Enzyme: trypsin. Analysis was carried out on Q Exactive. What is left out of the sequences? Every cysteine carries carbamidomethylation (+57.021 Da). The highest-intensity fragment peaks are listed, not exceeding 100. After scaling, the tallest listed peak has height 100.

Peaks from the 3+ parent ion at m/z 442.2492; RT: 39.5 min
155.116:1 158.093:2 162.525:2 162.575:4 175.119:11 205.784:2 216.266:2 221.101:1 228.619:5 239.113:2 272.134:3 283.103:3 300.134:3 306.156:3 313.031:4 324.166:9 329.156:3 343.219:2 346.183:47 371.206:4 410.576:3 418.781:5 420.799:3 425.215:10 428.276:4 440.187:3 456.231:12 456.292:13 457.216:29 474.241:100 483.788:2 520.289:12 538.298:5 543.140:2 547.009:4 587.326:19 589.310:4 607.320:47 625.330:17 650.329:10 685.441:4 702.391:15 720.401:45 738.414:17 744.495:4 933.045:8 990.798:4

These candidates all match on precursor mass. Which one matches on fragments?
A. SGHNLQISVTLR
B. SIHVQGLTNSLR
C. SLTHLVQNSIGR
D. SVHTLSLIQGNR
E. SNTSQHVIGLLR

Choice D (SVHTLSLIQGNR).

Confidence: firm, 99%
Annotation: y1-NH3+ at 158.093, y1+ at 175.119, int. HT-H2O at 221.101, int. HT at 239.113, y2-NH3+ at 272.134, b3-H2O+ at 306.156, b3+ at 324.166, y3-NH3+ at 329.156, y3+ at 346.183, b4+ at 425.215, y4-H2O+ at 456.231, y4-NH3+ at 457.216, y4+ at 474.241, b5-H2O+ at 520.289, b5+ at 538.298, y5+ at 587.326, b6-H2O+ at 607.320, b6+ at 625.330, b7-H2O+ at 720.401, b7+ at 738.414